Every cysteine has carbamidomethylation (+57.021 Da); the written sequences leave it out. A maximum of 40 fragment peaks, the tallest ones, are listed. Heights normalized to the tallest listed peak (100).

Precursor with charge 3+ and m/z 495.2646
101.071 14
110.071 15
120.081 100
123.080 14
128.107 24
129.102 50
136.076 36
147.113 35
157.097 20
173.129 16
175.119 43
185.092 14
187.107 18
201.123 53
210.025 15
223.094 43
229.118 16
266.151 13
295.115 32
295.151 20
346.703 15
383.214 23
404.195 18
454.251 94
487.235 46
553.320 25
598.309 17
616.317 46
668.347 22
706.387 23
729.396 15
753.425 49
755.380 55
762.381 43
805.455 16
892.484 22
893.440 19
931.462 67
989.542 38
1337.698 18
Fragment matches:
175.119  y1 +R
383.214  y3 +AH
454.251  y4 +A
553.320  y5 +V
668.347  y6 +D
755.380  y7 +S
616.317  b5
729.396  b6 +L
931.462  b8 +SD
295.151  y2-NH3
598.309  b5-H2O
173.129  internal SL-CO
201.123  internal SL
101.071  immonium Q
110.071  immonium H
120.081  immonium F
Proposed peptides:
1. FRPQSLSDVAAHR, 0.99
Mods: none
Theoretical neutral mass: 1482.7692 Da
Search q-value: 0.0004
Measured neutral mass: 1482.772 Da

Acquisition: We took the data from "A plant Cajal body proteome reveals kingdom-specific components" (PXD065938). The sample was prepared from Nicotiana benthamiana. Experimental condition: material: leaf nuclear fractions and isolated Cajal bodies; extract: fluorescence-activated sorted nuclei and particles, crosslink reversed; method: label-free, Orbitrap Exploris 480, top20 HCD; pooled peak list. Protein cleavage by trypsin. Multiply charged fragments may be listed at their singly charged m/z, since the data were charge-deconvoluted.